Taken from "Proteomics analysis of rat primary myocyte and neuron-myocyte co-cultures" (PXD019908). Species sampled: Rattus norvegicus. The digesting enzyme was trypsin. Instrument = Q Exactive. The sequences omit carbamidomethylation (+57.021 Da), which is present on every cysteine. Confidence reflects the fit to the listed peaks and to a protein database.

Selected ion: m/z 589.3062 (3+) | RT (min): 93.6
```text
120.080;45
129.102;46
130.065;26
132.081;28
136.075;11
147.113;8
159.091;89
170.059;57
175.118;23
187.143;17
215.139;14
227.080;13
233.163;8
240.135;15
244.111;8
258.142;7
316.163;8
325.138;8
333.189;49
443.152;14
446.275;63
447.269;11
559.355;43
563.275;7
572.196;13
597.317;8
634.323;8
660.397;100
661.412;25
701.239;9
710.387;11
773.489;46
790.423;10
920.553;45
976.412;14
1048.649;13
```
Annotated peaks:
- y1, 175.12
- y3, 333.19
- y4, 446.28
- y5, 559.36
- y6, 660.40
- y7, 773.49
- y8, 920.55
- y9, 1048.65
- y14(2+), 790.42
- b2, 244.11
- y3-NH3, 316.16
- b8-NH3, 976.41
- int(IT-CO), 187.14
- int(IT), 215.14
- Imm-F, 120.08
- Imm-W, 159.09
Top candidate: WGTDEEKFITILGTR
Certainty: 99%
Alternatives: n/a
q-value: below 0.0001
Source protein: Annexin A5 (Anxa5, P14668)
Position in protein: 185-199
Precursor neutral mass: 1764.897 Da
Residues the ladder does not order: T3-E6, G13-T14